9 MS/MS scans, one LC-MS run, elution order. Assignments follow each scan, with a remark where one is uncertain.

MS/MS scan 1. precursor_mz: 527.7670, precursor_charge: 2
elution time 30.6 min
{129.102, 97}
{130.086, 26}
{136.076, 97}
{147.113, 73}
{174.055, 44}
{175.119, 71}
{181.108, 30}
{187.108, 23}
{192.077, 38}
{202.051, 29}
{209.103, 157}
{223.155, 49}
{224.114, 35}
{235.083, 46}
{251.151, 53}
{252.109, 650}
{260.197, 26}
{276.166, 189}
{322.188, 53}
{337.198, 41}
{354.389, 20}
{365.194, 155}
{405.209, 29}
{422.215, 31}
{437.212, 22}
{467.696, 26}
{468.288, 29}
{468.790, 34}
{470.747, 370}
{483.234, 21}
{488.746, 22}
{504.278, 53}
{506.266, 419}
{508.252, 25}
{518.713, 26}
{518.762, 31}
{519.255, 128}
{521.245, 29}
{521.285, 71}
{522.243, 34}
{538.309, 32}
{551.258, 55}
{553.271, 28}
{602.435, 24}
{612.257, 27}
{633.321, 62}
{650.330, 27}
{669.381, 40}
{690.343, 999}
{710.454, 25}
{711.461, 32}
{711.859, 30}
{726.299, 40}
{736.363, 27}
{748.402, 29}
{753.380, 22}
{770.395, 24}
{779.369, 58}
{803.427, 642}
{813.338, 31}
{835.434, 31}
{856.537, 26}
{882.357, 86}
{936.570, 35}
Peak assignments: {"y1 +R": 175.119, "y2 +T": 276.166, "y3 +E": 405.209, "y4 +V": 504.278, "y5 +E": 633.321, "y6 +G": 690.343, "y7 +I": 803.427, "y8++ +H": 470.747, "b2 +(carb)-AH": 252.109, "b3 +I": 365.194, "b4 +G": 422.215, "b5 +E": 551.258, "b6 +V": 650.330, "b7 +E": 779.369, "a2": 224.114, "a3": 337.198, "prec-H2O++": 518.762, "prec-NH3++": 519.255, "int HI-CO": 223.155, "int HI": 251.151, "int HIGE": 437.212}
Peptide candidates:
#1 (carb)-AHIGEVETR (85%)
#2 something else (15%)
Intensity explained: 64%
Cleavages seen: 8 of 8
Neutral mass: 1053.519 Da

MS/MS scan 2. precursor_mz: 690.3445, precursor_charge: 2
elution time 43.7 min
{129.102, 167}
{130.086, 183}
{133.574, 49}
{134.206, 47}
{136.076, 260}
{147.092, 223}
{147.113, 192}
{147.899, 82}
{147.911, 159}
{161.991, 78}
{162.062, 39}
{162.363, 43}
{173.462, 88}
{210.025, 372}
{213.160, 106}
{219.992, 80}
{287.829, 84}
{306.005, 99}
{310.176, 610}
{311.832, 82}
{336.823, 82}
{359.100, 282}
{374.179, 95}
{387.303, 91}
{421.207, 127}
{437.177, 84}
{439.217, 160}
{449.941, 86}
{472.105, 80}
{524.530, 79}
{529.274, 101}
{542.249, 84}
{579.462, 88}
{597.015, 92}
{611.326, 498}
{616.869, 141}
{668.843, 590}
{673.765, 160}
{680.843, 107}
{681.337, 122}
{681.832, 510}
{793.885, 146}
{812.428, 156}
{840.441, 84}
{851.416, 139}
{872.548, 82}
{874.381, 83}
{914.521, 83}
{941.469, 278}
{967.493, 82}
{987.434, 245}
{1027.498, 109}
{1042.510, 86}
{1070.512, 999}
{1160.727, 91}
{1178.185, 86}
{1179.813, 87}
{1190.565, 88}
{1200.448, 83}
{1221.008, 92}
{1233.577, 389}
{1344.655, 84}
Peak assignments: {"y1 +K": 147.113, "y2 +Y": 310.176, "y3 +E": 439.217, "y7": 851.416, "y10++ +TIR": 611.326, "b4": 529.274, "b7 +PSV": 812.428, "b8 +E": 941.469, "b9 +E": 1070.512, "b10 +Y": 1233.577, "y1-H2O": 129.102, "y1-NH3": 130.086, "y3-H2O": 421.207, "prec-H2O++": 681.337, "prec-NH3++": 681.832, "int PSVEE": 542.249, "imm Y": 136.076}
Peptide candidates:
#1 (carb)-DTIRPSVEEYK (75%)
#2 something else (25%)
Neutral mass: 1378.674 Da

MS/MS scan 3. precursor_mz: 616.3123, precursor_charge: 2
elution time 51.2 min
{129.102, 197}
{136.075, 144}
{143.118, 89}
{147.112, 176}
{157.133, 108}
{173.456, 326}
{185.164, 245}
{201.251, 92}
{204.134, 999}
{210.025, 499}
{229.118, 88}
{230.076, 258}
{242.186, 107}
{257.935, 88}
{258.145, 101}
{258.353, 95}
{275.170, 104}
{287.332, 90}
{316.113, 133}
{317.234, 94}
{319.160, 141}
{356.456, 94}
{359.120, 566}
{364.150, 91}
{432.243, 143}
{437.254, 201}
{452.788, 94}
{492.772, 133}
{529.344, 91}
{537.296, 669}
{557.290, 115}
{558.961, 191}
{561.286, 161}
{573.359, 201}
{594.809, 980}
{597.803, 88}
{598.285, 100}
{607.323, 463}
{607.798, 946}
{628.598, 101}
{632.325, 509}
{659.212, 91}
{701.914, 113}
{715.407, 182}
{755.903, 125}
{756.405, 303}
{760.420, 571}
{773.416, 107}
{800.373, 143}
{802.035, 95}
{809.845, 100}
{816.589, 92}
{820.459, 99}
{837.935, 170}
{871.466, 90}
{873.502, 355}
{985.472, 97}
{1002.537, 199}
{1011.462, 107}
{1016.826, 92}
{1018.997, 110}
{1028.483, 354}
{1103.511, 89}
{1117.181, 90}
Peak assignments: {"y1 +K": 147.112, "y2 +G": 204.134, "y3 +D": 319.160, "y4 +L": 432.243, "y5 +E": 561.286, "y6 +A": 632.325, "y7 +K": 760.420, "y8 +L": 873.502, "y8++": 437.254, "y9 +E": 1002.537, "y10++ +A": 537.296, "b2 +(carb)-DA": 230.076, "b3 +E": 359.120, "b7": 800.373, "b9 +LD": 1028.483, "y1-H2O": 129.102, "y9-H2O++": 492.772, "b9-NH3": 1011.462, "prec-NH3++": 607.798, "int LD": 229.118, "int LK": 242.186}
Peptide candidates:
#1 (carb)-DAELKAELDGK (85%)
#2 something else (15%)
Intensity explained: 51%
Cleavages seen: 10 of 10
Neutral mass: 1230.610 Da

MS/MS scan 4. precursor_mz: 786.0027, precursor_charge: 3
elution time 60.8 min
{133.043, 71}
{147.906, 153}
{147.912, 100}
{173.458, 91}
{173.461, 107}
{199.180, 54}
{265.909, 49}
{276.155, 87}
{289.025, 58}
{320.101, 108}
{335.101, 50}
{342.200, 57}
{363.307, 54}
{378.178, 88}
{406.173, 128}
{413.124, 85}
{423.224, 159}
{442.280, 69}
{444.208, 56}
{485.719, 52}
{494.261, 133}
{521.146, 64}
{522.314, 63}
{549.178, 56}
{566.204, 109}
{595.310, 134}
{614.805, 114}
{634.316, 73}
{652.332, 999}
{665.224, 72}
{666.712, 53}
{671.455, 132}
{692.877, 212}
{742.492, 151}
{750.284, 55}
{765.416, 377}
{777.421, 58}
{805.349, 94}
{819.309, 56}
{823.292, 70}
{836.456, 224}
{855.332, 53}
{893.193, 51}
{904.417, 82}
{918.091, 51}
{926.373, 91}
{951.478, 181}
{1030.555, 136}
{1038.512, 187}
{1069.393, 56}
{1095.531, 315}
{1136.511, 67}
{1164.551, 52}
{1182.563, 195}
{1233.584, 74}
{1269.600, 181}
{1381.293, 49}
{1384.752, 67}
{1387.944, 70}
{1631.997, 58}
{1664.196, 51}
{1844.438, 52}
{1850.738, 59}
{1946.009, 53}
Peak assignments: {"y2 +EK": 276.155, "y3 +F": 423.224, "y4 +A": 494.261, "y5 +T": 595.310, "y6 +G": 652.332, "y7 +I": 765.416, "y8 +A": 836.456, "y9 +D": 951.478, "y10 +S": 1038.512, "y11 +G": 1095.531, "y12 +S": 1182.563, "y13 +S": 1269.600, "b4": 406.173, "b5 +C(cam)": 566.204, "b8 +TTS": 855.332, "b9 +A": 926.373, "y6-H2O": 634.316, "y12-H2O": 1164.551, "b5-NH3": 549.178, "b7-H2O": 750.284, "a4": 378.178, "int C(cam)SS": 335.101, "imm C(cam)": 133.043}
Peptide candidates:
#1 GSNFC(cam)TTSAC(cam)SSGSDAIGTAFEK isolated at M+1 (99%)
Intensity explained: 55%
Cleavages seen: 16 of 22
Neutral mass: 2354.986 Da (M+1 peak)

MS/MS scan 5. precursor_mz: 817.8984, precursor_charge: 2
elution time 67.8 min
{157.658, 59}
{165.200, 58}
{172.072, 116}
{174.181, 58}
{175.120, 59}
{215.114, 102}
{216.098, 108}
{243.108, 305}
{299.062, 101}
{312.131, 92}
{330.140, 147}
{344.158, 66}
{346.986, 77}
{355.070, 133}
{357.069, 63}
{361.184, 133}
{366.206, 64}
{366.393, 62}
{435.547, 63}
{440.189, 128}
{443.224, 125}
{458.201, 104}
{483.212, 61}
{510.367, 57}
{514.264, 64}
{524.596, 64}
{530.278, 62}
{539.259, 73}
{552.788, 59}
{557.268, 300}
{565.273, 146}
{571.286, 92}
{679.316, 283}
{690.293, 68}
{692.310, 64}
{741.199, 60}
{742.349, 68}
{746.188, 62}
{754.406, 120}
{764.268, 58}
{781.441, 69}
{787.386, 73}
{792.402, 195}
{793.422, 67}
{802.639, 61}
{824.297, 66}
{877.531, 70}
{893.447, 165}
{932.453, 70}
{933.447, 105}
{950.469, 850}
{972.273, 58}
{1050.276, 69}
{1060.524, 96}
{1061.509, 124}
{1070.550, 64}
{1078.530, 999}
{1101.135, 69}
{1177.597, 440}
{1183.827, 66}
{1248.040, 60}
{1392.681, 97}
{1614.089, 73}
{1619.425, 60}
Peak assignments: {"y1 +R": 175.120, "y3 +GE": 361.184, "y5 +GF": 565.273, "y6 +N": 679.316, "y7 +I": 792.402, "y8 +T": 893.447, "y9 +G": 950.469, "y10 +Q": 1078.530, "y11 +V": 1177.597, "y13 +SQ": 1392.681, "b2 +(carb)-AG": 172.072, "b3 +A": 243.108, "b4 +S": 330.140, "b5 +Q": 458.201, "b6 +V": 557.268, "b8 +QG": 742.349, "y3-NH3": 344.158, "y9-H2O": 932.453, "y9-NH3": 933.447, "y10-H2O": 1060.524, "y10-NH3": 1061.509, "b4-H2O": 312.131, "b5-H2O": 440.189, "b6-H2O": 539.259, "a3": 215.114, "int SQ": 216.098, "int SQVQ": 443.224}
Peptide candidates:
#1 (carb)-AGASQVQGTINGFGER (85%)
#2 something else (15%)
Intensity explained: 68%
Cleavages seen: 12 of 15
Neutral mass: 1633.782 Da

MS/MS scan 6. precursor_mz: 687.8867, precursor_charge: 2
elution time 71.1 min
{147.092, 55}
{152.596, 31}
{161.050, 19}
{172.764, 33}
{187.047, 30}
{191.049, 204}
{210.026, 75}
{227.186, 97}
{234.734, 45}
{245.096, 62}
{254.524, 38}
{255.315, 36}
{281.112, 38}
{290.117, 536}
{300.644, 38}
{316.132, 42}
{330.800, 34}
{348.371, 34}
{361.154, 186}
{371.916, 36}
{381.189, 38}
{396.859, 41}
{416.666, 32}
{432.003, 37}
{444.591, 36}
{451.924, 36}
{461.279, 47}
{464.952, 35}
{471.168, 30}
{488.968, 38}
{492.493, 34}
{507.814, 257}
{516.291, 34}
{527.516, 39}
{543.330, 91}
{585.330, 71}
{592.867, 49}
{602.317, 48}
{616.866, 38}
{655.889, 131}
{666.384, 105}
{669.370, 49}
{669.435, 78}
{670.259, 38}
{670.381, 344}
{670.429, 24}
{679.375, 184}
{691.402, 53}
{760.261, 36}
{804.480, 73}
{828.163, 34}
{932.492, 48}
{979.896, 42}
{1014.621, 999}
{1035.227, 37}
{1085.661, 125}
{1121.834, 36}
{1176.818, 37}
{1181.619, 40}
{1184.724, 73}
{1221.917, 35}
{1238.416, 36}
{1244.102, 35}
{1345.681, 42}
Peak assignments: {"y6": 691.402, "y7 +I": 804.480, "y9 +PI": 1014.621, "y9++": 507.814, "y10 +A": 1085.661, "y10++": 543.330, "y11 +V": 1184.724, "y11++": 592.867, "b1 +(carb)-M(ox)": 191.049, "b2 +V": 290.117, "b3 +A": 361.154, "prec-CH4SO++": 655.889, "prec-NH3++": 679.375}
Peptide candidates:
#1 (carb)-M(ox)VAPIIDKLSTK (40%)
#2 something else (60%)
Neutral mass: 1373.759 Da

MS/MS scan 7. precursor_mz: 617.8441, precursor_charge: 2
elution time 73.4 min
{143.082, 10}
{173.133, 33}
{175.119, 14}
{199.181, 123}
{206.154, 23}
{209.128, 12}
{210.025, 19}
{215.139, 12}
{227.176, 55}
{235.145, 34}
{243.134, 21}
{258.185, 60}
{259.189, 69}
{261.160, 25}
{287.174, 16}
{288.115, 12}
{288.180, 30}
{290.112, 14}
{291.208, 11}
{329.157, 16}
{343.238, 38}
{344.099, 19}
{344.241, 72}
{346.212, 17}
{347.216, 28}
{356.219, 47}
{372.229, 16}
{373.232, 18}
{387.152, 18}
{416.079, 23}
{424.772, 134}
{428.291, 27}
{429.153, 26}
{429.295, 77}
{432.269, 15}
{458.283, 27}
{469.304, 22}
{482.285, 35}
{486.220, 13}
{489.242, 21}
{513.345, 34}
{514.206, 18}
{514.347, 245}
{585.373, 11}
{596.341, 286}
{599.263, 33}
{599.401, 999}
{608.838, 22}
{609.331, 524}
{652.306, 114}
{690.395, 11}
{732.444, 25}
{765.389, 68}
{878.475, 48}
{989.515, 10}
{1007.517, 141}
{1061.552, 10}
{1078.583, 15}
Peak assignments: {"y1 +R": 175.119, "y4 +NAE": 489.242, "y5 +Y": 652.306, "y6 +L": 765.389, "y7 +L": 878.475, "y8 +E": 1007.517, "b2 +LI": 227.176, "b3 +E": 356.219, "b4 +L": 469.304, "y8-H2O": 989.515, "a2": 199.181, "prec-NH3++": 608.838}
Peptide candidates:
#1 LIELLYNAER isolated at M+1 (90%)
Intensity explained: 17%
Cleavages seen: 6 of 9
Neutral mass: 1233.674 Da (M+1 peak)

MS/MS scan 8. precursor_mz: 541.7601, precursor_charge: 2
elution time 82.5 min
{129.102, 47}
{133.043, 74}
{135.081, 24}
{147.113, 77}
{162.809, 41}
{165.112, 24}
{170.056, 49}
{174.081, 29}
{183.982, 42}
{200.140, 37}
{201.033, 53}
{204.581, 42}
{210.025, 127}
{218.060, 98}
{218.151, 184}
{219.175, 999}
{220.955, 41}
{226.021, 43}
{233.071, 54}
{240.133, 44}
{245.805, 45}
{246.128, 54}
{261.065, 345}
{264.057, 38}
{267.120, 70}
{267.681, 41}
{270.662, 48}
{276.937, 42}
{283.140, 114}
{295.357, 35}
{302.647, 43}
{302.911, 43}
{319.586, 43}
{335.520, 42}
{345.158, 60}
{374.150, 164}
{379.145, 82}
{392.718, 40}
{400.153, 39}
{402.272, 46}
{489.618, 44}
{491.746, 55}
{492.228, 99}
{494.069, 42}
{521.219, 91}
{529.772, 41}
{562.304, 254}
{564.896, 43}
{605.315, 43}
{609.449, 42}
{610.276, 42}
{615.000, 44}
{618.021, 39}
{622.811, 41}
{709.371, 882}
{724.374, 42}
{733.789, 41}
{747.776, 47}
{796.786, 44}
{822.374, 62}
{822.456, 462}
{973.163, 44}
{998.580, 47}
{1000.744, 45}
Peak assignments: {"y1 +K": 147.113, "y2 +A": 218.151, "y4 +AI": 402.272, "y5 +C(cam)": 562.304, "y6 +F": 709.371, "y7 +L": 822.456, "y8++ +C(cam)": 491.746, "b2 +(carb)-GC(cam)": 261.065, "b3 +L": 374.150, "b4 +F": 521.219, "y1-H2O": 129.102, "y2-H2O": 200.140, "a2": 233.071, "int C(cam)AI": 345.158, "int FC(cam)A": 379.145, "int LFC(cam)A": 492.228, "imm C(cam)": 133.043}
Peptide candidates:
#1 (carb)-GC(cam)LFC(cam)AIAK (90%)
Intensity explained: 49%
Cleavages seen: 7 of 8
Neutral mass: 1081.506 Da

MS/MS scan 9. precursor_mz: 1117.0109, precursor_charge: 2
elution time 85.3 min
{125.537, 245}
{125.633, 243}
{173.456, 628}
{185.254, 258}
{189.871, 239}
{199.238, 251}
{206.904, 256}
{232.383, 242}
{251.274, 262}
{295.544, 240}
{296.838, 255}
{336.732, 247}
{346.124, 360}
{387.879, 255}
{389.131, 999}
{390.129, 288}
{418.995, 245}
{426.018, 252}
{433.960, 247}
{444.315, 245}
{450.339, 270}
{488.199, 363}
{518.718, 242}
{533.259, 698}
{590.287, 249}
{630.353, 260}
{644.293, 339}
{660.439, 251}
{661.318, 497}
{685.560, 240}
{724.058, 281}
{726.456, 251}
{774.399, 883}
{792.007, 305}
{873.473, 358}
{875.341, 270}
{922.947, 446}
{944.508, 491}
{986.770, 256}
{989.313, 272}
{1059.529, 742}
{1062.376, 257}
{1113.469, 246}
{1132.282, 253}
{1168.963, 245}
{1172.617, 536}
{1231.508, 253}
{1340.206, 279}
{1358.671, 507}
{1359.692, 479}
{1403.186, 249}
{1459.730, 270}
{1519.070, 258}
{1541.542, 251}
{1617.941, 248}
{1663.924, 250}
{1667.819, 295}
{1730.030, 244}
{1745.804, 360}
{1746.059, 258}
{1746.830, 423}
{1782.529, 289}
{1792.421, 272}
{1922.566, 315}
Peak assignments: {"y5": 533.259, "y6 +Q": 661.318, "y7 +I": 774.399, "y8 +V": 873.473, "y9 +A": 944.508, "y10 +D": 1059.529, "y11 +L": 1172.617, "y13 +GE": 1358.671, "y14 +T": 1459.730, "y17 +GDN": 1745.804, "y18++ +V": 922.947, "b3 +(carb)-SEE": 389.131, "b4 +V": 488.199, "b8": 875.341, "y6-NH3": 644.293}
Peptide candidates:
#1 (carb)-SEEVGDNTGELDAVIQGEEAK (85%)
#2 something else (15%)
Intensity explained: 36%
Cleavages seen: 11 of 20
Neutral mass: 2232.007 Da

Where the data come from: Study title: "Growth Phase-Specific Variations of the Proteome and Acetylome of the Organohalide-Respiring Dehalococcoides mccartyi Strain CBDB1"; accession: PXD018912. The sample material stems from Dehalococcoides mccartyi CBDB1. Experimental condition: strain: CBDB1; material: cells; medium: carbonate-buffered synthetic medium with acetate, hydrogen and 1,2,3-trichlorobenzene. For digestion, trypsin was used.